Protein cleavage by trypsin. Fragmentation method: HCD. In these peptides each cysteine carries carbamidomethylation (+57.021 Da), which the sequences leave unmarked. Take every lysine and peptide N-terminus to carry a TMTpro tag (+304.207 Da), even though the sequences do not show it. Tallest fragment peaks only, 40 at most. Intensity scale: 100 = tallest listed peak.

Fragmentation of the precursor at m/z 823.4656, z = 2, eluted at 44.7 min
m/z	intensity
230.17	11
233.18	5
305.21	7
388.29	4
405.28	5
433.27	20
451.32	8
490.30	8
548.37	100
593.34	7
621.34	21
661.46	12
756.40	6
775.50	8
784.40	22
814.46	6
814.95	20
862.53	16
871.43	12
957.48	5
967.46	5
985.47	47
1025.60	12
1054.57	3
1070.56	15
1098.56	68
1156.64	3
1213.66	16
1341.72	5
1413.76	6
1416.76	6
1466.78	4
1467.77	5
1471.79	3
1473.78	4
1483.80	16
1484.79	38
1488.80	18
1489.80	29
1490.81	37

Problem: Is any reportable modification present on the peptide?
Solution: No, nothing to report.

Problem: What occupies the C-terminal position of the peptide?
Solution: That is lysine (K).

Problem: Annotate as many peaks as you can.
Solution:
451.32 y1+ +K
548.37 y2+ +P
661.46 y3+ +L
775.50 y4+ +N
862.53 y5+ +S
1025.60 y6+ +Y
1156.64 y7+ +M
1213.66 y8+ +G
433.27 b1+ +Q
490.30 b2+ +G
621.34 b3+ +M
784.40 b4+ +Y
871.43 b5+ +S
985.47 b6+ +N
1098.56 b7+ +L
967.46 b6-H2O+
405.28 a1+
593.34 a3+
756.40 a4+
957.48 a6+
1070.56 a7+
814.46 precursor-H2O++
814.95 precursor-NH3++
305.21 tag ion

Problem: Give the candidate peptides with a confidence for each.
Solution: QGMYSNLPK
Estimated confidence: 0.99
Close rivals: nothing close